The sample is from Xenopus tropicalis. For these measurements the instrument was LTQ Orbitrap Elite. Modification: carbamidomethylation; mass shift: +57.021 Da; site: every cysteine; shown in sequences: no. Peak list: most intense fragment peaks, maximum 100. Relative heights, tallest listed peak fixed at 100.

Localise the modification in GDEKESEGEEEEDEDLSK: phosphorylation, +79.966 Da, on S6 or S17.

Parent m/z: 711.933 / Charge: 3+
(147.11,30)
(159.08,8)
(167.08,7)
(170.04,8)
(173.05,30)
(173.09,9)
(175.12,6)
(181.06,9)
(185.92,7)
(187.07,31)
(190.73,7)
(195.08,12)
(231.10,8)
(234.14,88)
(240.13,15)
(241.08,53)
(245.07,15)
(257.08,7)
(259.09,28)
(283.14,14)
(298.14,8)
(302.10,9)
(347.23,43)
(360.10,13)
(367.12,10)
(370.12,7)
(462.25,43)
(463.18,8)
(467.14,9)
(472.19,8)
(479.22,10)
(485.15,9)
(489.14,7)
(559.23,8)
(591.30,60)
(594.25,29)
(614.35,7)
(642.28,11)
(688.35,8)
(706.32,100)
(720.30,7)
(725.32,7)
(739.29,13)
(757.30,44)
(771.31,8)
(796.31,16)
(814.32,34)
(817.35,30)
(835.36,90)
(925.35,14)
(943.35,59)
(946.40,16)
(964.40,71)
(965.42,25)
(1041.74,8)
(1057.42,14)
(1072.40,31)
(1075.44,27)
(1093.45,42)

It is S6, and not S17, that fits y2 at 234.14, y6 at 706.32 and y7 at 835.36. The peptide is GDEKES(+79.97)EGEEEEDEDLSK, with the modification on S6.

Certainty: near certain
Peak identities: y1 = 147.11; int EG-CO = 159.08; b2 = 173.05; int EG = 187.07; int EE-CO = 231.10; y2 = 234.14; int EE-H2O = 241.08; int DE = 245.07; int EE = 259.09; b3 = 302.10; y3 = 347.23; int DED = 360.10; y4 = 462.25; b9-H3PO4++ = 472.19; int EDED = 489.14; b5 = 559.23; y5 = 591.30; y6 = 706.32; y13-H3PO4++ = 739.29; b7-H3PO4 = 757.30; b8-H3PO4 = 814.32; y7-H2O = 817.35; y7 = 835.36; b9-H3PO4 = 943.35; y8-H2O = 946.40; y8 = 964.40; y8 iso1 = 965.42; b10-H3PO4 = 1072.40; y9-H2O = 1075.44; y9 = 1093.45